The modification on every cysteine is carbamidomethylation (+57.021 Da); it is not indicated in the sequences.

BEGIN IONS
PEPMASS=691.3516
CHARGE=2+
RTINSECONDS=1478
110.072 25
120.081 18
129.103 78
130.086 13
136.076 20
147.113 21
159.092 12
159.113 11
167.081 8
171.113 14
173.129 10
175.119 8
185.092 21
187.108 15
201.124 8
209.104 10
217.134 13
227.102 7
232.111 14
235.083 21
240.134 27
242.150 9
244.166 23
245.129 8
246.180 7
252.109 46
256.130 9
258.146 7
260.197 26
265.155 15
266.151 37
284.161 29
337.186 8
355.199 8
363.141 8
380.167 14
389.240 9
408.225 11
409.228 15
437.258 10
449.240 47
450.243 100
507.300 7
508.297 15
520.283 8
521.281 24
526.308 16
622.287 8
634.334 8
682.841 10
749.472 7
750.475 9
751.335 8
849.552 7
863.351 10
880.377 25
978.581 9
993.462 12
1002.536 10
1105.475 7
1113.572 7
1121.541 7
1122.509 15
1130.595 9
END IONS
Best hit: NHQLEEEIEKL (confidence 99%)
Modifications: none
Monoisotopic mass: 1380.6885 Da
Precursor mass error: +0.1 ppm
Intensity explained: 26%
Observed mass: 1380.689 Da
Cleavage: one end was not made by the enzyme
What each peak is: y2 = 260.20, y3 = 389.24, y8 = 1002.54, y9 = 1130.60, y10 2+ = 634.33, b2 = 252.11, b3 = 380.17, b5 = 622.29, b6 = 751.34, b7 = 880.38, b8 = 993.46, b9 = 1122.51, y9-NH3 = 1113.57, b2-NH3 = 235.08, b3-NH3 = 363.14, b7-NH3 = 863.35, b9-NH3 = 1105.48, parent-NH3 2+ = 682.84, immonium H = 110.07

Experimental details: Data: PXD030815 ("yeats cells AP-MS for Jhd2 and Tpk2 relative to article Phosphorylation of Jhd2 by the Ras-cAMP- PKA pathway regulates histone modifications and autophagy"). The sample material stems from Saccharomyces cerevisiae. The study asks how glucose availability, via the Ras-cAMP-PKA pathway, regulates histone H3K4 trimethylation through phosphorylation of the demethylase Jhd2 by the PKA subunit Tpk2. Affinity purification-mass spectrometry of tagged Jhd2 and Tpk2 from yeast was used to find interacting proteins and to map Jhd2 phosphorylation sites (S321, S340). Conditions of this sample: material: affinity-purified protein complexes from cell lysate; medium: YPD rich medium; time: grown to OD600 1.0; extract: anti-FLAG or IgG bead affinity purification, on-bead trypsin digest. Digestion enzyme: trypsin. For these measurements the instrument was Q Exactive HF and fragmentation was done by HCD.